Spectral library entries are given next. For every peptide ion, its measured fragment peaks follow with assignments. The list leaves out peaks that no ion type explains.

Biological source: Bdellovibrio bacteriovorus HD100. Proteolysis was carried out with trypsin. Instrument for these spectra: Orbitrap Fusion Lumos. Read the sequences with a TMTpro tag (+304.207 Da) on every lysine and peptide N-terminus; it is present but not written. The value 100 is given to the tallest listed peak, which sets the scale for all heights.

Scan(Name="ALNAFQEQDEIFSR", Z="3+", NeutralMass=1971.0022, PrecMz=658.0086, peaks={120.08: (64, "imm. F"), 219.11: (8, "int. AF"), 305.21: (15, "cleaved tag"), 376.25: (35, "b1"), 409.22: (28, "y3"), 489.34: (42, "b2"), 522.30: (24, "y4"), 567.26: (15, "y9-18^2"), 603.38: (89, "b3"), 646.42: (14, "a4"), 651.34: (36, "y5"), 674.41: (100, "b4"), 766.37: (14, "y6"), 821.48: (30, "b5"), 877.41: (15, "y7-17"), 894.43: (31, "y7"), 1005.47: (13, "y8-18"), 1023.47: (44, "y8"), 1134.51: (17, "y9-17"), 1151.53: (23, "y9")})
P(correct): 99%

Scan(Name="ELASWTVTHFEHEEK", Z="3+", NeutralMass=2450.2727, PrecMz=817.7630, peaks={110.07: (44, "imm. H"), 239.11: (9, "int. TH"), 305.21: (18, "cleaved tag"), 414.17: (11, "int. HFE"), 423.74: (25, "y4^2"), 434.26: (35, "b1"), 451.32: (52, "y1"), 547.34: (22, "b2"), 561.79: (14, "y6^2"), 580.36: (43, "y2"), 618.38: (33, "b3"), 630.32: (31, "y7^2"), 656.35: (21, "b9-18^2"), 665.36: (15, "b9^2"), 680.84: (18, "y8^2"), 687.40: (14, "b4-18"), 705.41: (100, "b4"), 709.40: (53, "y3"), 738.90: (17, "b10^2"), 803.41: (34, "b11^2"), 812.09: (29, "precursor-17^3"), 846.46: (65, "y4"), 891.49: (23, "b5"), 936.46: (13, "b13^2"), 936.97: (18, "b13^2 M+1"), 957.49: (9, "y5-18"), 974.53: (24, "b6-18"), 975.51: (44, "y5"), 992.54: (29, "b6"), 1000.98: (8, "b14^2"), 1001.49: (19, "b14^2 M+1"), 1073.59: (14, "b7-18"), 1091.60: (21, "b7"), 1122.57: (39, "y6"), 1192.65: (36, "b8"), 1259.63: (21, "y7"), 1360.69: (20, "y8")})
P(correct): 99%

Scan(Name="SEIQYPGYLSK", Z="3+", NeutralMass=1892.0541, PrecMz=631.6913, peaks={136.08: (45, "imm. Y"), 305.21: (11, "cleaved tag"), 318.14: (27, "int. YPG"), 392.25: (6, "b1"), 451.32: (100, "y1"), 484.79: (13, "y6^2"), 521.29: (45, "b2"), 538.35: (82, "y2"), 634.37: (38, "b3"), 651.44: (35, "y3"), 734.43: (9, "a4"), 762.43: (89, "b4"), 814.50: (9, "y4"), 871.52: (14, "y5"), 897.50: (11, "a5"), 925.49: (37, "b5"), 968.57: (22, "y6"), 1079.57: (8, "b7")})
P(correct): 99%

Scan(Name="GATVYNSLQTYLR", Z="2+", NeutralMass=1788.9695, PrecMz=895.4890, peaks={271.18: (12, "y2-17"), 288.20: (14, "y2"), 305.21: (28, "cleaved tag"), 362.24: (40, "b1"), 405.28: (26, "a2"), 433.27: (63, "b2"), 434.24: (15, "y3-17"), 451.27: (18, "y3"), 534.32: (69, "b3"), 552.31: (25, "y4"), 605.39: (16, "a4"), 615.37: (14, "b4-18"), 633.39: (100, "b4"), 662.35: (15, "y5-18"), 680.37: (21, "y5"), 793.45: (13, "y6"), 794.45: (14, "y6 M+1"), 796.45: (56, "b5"), 880.49: (28, "y7"), 886.98: (75, "precursor-17^2"), 910.49: (32, "b6"), 994.52: (26, "y8"), 995.53: (30, "y8 M+1"), 997.53: (29, "b7"), 1110.61: (27, "b8"), 1157.59: (49, "y9"), 1158.59: (65, "y9 M+1"), 1238.65: (14, "b9"), 1256.65: (25, "y10"), 1257.66: (32, "y10 M+1"), 1357.70: (29, "y11"), 1428.75: (12, "y12"), 1485.77: (24, "b11-17")})
P(correct): 99%

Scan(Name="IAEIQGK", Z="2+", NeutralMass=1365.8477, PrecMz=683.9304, peaks={305.21: (52, "cleaved tag"), 390.30: (39, "a1"), 418.30: (96, "b1"), 451.32: (45, "y1"), 489.33: (38, "b2"), 508.34: (72, "y2"), 590.38: (9, "a3"), 618.38: (100, "b3"), 619.37: (23, "y3-17"), 636.40: (54, "y3"), 674.92: (11, "precursor-18^2"), 675.42: (13, "precursor-17^2"), 703.47: (10, "a4"), 731.46: (59, "b4"), 749.48: (43, "y4"), 831.52: (7, "a5"), 859.52: (47, "b5"), 878.52: (24, "y5"), 916.54: (29, "b6"), 949.56: (73, "y6")})
P(correct): 99%